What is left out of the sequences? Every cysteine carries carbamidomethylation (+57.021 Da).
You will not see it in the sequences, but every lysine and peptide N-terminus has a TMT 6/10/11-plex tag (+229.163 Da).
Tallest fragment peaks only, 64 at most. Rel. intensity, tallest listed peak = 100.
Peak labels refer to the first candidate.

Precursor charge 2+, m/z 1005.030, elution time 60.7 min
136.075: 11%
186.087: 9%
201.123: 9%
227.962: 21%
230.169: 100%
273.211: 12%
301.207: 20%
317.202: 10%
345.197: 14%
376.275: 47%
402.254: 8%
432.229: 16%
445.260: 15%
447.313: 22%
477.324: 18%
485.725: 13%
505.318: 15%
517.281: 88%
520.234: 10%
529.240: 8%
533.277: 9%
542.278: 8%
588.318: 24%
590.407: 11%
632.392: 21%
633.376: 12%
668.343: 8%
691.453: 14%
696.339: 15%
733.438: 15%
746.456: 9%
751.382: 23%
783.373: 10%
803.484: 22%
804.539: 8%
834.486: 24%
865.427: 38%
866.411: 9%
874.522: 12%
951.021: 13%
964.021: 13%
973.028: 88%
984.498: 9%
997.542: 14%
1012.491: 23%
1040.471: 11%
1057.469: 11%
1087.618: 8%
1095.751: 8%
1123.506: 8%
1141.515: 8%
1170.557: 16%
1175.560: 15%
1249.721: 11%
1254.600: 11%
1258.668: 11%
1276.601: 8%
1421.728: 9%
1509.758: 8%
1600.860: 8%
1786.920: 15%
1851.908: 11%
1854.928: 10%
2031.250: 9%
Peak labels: 376.275 = y1 | 447.313 = y2 | 632.392 = y4 | 733.438 = y5 | 834.486 = y6 | 997.542 = y7 | 1258.668 = y9 | 1421.728 = y10 | 301.207 = b1 | 402.254 = b2 | 517.281 = b3 | 588.318 = b4 | 751.382 = b5 | 865.427 = b6 | 1012.491 = b7 | 1175.560 = b8 | 1276.601 = b9 | 273.211 = a1 | 984.498 = a7 | 136.075 = Y immonium | 230.169 = cleaved tag
Ranked matches:
* ATDAYNFYTTGQAK	90%
Calculated monoisotopic mass: 2008.0308 Da; Matched intensity: 49%; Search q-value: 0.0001; From protein: Protein clueless (clu, A1ZAB5); Protein positions: 1100-1113; Precursor neutral mass: 2008.045 Da; Order not fixed by the main ion series: G11-Q12

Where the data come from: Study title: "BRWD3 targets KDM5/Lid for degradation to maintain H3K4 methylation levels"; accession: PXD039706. Sample organism: Drosophila melanogaster. Sample conditions: material: embryos; time: 18-24 h after egg laying; extract: anti-HA immunoprecipitation; mixed conditions: BRWD3-HA IP and Oregon-R control IP, 3 replicates each. The protease here was trypsin. Spectra were recorded on Orbitrap Fusion using HCD fragmentation.